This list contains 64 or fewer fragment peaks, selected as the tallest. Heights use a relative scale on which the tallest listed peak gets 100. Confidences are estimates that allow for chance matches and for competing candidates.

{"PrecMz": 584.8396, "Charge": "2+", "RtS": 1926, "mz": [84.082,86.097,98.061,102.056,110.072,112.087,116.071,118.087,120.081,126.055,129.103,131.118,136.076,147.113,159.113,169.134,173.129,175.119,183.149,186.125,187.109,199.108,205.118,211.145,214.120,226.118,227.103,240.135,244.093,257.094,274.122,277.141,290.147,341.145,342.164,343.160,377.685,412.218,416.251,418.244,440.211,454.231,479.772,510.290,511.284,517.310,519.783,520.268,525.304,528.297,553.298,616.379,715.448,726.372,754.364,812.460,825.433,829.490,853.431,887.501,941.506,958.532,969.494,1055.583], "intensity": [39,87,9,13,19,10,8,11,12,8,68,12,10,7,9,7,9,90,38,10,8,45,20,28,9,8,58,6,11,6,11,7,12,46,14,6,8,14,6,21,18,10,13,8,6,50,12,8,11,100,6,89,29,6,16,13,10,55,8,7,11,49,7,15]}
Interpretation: LPENVVVKDR (firm)
Molecular formula: C51H89N15O16
Calculated monoisotopic mass: 1167.6612 Da
Precursor error: +3.0 ppm
Cleavages seen: 9 of 9
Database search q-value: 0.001
Stretches of unproven order: none
Fragment annotation: 84.082 imm(K-17); 86.097 imm(L/I); 102.056 imm(E); 112.087 imm(R-17); 175.119 y1; 183.149 a2; 186.125 int(NV-28); 199.108 int(PE-28); 211.145 b2; 214.120 int(NV); 227.103 int(PE); 244.093 int(EN); 290.147 y2; 341.145 int(PEN); 343.160 int(ENV); 418.244 y3; 454.231 b4; 479.772 y8^2; 517.310 y4; 519.783 y9-17^2; 525.304 a5; 528.297 y9^2; 553.298 b5; 616.379 y5; 715.448 y6; 812.460 y7-17; 829.490 y7; 941.506 y8-17; 958.532 y8; 1055.583 y9

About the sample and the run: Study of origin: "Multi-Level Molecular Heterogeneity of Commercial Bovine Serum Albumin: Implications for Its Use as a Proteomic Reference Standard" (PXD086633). Sample: Bos taurus. Recorded for this sample: material: commercial serum albumin preparation; commercial source: VWR; extract: reduced, carbamidomethylated, trypsin digest. The enzyme used for digestion was trypsin. Run on Q Exactive, fragmented with HCD.